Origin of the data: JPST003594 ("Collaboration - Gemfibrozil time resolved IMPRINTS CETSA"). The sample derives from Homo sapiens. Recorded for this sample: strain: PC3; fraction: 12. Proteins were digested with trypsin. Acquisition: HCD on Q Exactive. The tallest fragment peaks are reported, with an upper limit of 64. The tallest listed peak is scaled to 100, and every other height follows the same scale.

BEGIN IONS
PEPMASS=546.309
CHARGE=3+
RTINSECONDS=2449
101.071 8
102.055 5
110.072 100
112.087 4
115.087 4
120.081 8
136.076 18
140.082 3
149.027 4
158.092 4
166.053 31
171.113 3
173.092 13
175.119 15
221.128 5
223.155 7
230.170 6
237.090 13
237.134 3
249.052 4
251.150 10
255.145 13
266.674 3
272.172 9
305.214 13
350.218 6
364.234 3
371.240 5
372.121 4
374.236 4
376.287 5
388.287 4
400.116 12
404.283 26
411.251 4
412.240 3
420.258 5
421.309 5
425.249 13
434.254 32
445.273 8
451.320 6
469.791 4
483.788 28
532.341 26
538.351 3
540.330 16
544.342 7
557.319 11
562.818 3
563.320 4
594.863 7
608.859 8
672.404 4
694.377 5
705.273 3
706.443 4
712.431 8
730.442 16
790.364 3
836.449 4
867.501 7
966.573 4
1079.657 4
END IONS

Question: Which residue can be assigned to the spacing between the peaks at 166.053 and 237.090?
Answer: The peaks are 71.037 apart, matching alanine (A) with residue mass 71.037.

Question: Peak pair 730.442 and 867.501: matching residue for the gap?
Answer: The peaks are 137.059 apart, matching histidine (H) with residue mass 137.059.

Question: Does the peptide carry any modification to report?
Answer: Yes. On the peptide: a TMTpro tag on the N-terminus and oxidation on M12.

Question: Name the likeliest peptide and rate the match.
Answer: (tmtpro)-VQPTHVIHLAAM(ox), probability 99%

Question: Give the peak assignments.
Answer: immonium Q (101.071); y1-CH4SO (102.055); immonium H (110.072); y1 (166.053); y2-CH4SO (173.092); internal IH-CO (223.155); y2 (237.090); internal HV (237.134); internal IH (251.150); intact tag (305.214); internal HVI (350.218); internal IHL (364.234); a1 (376.287); b1 (404.283); b5-H2O++ (425.249); b5++ (434.254); b6++ (483.788); b2 (532.341); b7++ (540.330); b8++ (608.859); b4-H2O (712.431); b4 (730.442); b5 (867.501); b6 (966.573); b7 (1079.657)

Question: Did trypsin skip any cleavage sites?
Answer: Count: 0.

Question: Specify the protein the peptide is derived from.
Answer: GDP-L-fucose synthase (GFUS, Q13630), residues 61 to 72.

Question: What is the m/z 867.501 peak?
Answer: The m/z 867.501 peak is b5, meaning the first 5 residues (VQPTH), charge 1+.